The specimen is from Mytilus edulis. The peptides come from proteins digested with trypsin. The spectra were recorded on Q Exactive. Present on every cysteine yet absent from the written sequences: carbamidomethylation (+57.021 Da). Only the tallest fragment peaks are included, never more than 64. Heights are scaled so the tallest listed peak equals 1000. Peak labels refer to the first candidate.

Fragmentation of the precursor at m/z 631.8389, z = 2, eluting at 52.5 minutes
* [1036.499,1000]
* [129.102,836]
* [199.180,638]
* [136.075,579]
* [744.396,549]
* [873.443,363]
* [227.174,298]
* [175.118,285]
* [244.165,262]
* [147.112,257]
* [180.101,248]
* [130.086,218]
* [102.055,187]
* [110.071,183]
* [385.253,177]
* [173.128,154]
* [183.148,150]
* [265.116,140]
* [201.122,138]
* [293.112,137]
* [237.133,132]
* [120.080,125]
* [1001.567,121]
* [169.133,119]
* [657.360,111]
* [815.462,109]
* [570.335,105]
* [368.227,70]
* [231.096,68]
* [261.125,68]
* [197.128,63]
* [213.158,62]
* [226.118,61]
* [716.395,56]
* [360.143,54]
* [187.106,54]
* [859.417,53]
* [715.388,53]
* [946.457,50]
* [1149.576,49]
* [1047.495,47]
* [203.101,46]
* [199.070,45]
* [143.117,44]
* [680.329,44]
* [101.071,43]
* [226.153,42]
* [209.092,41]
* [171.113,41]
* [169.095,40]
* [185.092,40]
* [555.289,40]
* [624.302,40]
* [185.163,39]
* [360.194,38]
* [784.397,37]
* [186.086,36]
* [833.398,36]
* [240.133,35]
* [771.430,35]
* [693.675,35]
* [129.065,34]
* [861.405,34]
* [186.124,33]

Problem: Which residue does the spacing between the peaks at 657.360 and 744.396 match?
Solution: gap=87.036; residue=serine (S); residue mass=87.032

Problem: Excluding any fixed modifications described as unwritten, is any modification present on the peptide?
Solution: No modification to report.

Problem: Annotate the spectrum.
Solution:
101.071: immonium Q
102.055: immonium E
136.075: immonium Y
175.118: y1
186.086: int(GQ)
199.180: a2
226.118: int(QP)
227.174: b2
265.116: int(YE-CO)
293.112: int(YE)
368.227: y3-NH3
385.253: y3
570.335: y5
657.360: y6
744.396: y7
861.405: b8-NH3
873.443: y8
1036.499: y9
1149.576: y10

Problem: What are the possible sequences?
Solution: IIYESSGQPIR
Match probability: 99%

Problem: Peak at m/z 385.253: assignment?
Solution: You are looking at y3 at m/z 385.253, which corresponds to the last 3 residues (PIR), charge 1+.

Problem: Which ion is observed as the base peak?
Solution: The peak at m/z 1036.499 is the ion y9, which here means the last 9 residues (YESSGQPIR), charge 1+.

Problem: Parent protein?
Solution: STARD3 (MEDL_2537, A0A8S3PTJ2), residues 28 to 38.

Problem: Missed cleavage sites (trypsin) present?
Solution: The peptide contains none.